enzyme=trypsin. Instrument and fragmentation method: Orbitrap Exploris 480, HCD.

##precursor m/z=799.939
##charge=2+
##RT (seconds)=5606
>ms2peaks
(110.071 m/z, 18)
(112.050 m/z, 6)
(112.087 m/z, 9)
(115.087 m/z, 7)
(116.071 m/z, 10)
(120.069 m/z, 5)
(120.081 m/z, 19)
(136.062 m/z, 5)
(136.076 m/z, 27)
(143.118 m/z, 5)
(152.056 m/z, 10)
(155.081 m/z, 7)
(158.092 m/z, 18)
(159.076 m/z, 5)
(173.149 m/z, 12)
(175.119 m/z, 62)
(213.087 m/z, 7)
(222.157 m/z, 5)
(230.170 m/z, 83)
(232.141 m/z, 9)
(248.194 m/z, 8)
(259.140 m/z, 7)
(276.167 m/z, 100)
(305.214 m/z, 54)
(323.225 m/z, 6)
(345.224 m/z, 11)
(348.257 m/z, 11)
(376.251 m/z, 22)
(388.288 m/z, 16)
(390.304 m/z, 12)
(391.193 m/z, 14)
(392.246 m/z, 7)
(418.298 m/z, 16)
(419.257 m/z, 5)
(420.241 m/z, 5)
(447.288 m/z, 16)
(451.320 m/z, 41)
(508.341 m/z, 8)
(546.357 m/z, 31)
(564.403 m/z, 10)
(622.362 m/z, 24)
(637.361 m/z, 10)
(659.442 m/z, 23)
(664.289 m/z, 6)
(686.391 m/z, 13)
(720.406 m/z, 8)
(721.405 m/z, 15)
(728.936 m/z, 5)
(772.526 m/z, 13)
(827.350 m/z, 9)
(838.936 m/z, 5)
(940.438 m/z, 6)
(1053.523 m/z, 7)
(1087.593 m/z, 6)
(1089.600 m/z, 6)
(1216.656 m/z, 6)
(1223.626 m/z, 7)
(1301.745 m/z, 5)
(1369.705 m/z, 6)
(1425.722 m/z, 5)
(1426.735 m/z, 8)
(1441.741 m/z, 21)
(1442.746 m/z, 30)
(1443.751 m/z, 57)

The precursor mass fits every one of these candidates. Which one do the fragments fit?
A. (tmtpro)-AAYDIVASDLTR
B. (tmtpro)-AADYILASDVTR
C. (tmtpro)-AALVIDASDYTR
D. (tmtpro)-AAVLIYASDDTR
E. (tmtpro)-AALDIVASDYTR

D

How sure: 99%
Labelled peaks: 112.09 imm. R-NH3, 136.08 imm. Y, 158.09 y1-NH3, 175.12 y1, 259.14 y2-NH3, 276.17 y2, 305.21 whole tag, 348.26 a1, 376.25 b1, 391.19 y3, 447.29 b2, 546.36 b3, 659.44 b4, 664.29 y6, 772.53 b5, 827.35 y7, 940.44 y8, 1053.52 y9, 1223.63 y11